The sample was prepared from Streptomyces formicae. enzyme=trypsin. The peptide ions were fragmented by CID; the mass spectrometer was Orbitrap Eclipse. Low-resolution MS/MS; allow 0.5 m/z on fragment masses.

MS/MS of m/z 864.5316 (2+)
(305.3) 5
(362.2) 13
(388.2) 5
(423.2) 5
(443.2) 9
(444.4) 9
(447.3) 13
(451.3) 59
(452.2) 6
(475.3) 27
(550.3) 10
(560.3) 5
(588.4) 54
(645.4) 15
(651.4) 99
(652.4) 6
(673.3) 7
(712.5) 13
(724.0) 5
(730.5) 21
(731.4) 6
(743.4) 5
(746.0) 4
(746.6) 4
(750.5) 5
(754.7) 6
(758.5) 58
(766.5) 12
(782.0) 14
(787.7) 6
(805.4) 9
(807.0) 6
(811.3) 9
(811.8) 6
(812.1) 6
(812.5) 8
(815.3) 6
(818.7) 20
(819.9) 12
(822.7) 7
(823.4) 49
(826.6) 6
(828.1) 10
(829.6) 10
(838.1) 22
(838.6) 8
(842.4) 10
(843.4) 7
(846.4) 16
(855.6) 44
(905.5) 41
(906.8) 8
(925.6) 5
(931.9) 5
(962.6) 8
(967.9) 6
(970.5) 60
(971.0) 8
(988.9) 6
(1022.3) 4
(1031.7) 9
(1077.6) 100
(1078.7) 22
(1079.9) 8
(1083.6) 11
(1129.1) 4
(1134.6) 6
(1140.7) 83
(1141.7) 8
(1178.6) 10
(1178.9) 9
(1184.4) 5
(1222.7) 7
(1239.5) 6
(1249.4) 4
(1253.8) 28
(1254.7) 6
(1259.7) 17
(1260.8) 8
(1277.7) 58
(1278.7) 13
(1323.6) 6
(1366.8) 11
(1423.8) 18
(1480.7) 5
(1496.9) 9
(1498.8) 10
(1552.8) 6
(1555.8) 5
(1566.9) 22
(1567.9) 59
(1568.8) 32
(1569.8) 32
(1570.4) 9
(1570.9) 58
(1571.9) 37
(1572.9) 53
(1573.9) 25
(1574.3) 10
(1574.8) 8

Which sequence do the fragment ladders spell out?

For precursor m/z 864.5316 and charge 2+: neutral mass 1727.049 Da.

y ladder, starting at 19.018 for water plus a proton, read from the C-terminus:
y1 451.3: +432.3 = K(+304.21)
y2 550.3: +99.0 = V
y3 651.4: +101.1 = T
y4 766.5: +115.1 = D
y5 823.4: +56.9 = G
y6 970.5: +147.1 = F
y7 1083.6: +113.1 = L/I
y8 1140.7: +57.1 = G
y9 1253.8: +113.1 = L/I
y10 1366.8: +113.0 = L/I
Subtract the last y ion from the whole peptide (MH+): 361.3 = G with the terminal +304.21

From the N-terminus, the b series, with one proton (1.007) as its origin:
b1 362.2: +361.2 = G with the terminal +304.21
b2 475.3: +113.1 = L/I
b3 588.4: +113.1 = L/I
b4 645.4: +57.0 = G
b5 758.5: +113.1 = L/I
b6 905.5: +147.0 = F
b7 962.6: +57.1 = G
b8 1077.6: +115.0 = D
b9 1178.6: +101.0 = T
b10 1277.7: +99.1 = V
Subtracting water and the last b ion from MH+: 432.3 = K(+304.21)

The peptide matched here is (+304.21)-GLLGLFGDTVK(+304.21); its mass is calculated as 1727.048 Da. The mass differences alone cannot distinguish L from I.

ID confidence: 0.99
Identified fragments:
ion	m/z
b1	362.2
a2	447.3
y1	451.3
y1 isotope	452.2
b2	475.3
y2	550.3
b3	588.4
b4	645.4
y3	651.4
y3 isotope	652.4
a5	730.5
b5	758.5
y4	766.5
y5-H2O	805.4
y5	823.4
parent-H2O 2+	855.6
b6	905.5
b7	962.6
y6	970.5
b8	1077.6
b8 isotope	1078.7
y7	1083.6
y8	1140.7
y8 isotope	1141.7
b9	1178.6
y9	1253.8
y9 isotope	1254.7
b10-H2O	1259.7
b10-H2O isotope	1260.8
b10	1277.7
b10 isotope	1278.7
y10	1366.8